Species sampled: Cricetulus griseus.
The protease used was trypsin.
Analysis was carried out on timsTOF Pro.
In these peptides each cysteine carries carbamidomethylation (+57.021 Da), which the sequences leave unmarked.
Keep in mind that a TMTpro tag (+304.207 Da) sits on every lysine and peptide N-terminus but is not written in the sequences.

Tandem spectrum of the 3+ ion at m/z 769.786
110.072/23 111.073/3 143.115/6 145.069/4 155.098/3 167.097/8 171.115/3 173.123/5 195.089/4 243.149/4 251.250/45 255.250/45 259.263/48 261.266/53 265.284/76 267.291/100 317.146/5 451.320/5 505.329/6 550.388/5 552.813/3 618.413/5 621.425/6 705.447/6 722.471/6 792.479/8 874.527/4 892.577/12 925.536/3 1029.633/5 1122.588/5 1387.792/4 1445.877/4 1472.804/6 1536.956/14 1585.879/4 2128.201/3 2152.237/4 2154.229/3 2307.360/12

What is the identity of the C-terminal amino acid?
K = lysine.

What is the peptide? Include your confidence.
1. SLLSSASATVGHGLTAVK	high

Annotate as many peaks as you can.
110.072	H immonium
451.320	y1
505.329	b2
550.388	y2
618.413	b3
621.425	y3
705.447	b4
722.471	y4
792.479	b5
892.577	y6
1029.633	y7
1472.804	b13
1585.879	b14
2307.360	precursor

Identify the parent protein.
Protein Noxp20-like protein (H671_1g2465, A0A061IKC7), residues 177 to 194; it is shared, with other genes numbering 1.

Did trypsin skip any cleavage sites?
None.

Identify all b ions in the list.
b2, b3, b4, b5, b13 and b14.

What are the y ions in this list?
y1, y2, y3, y4, y6 and y7.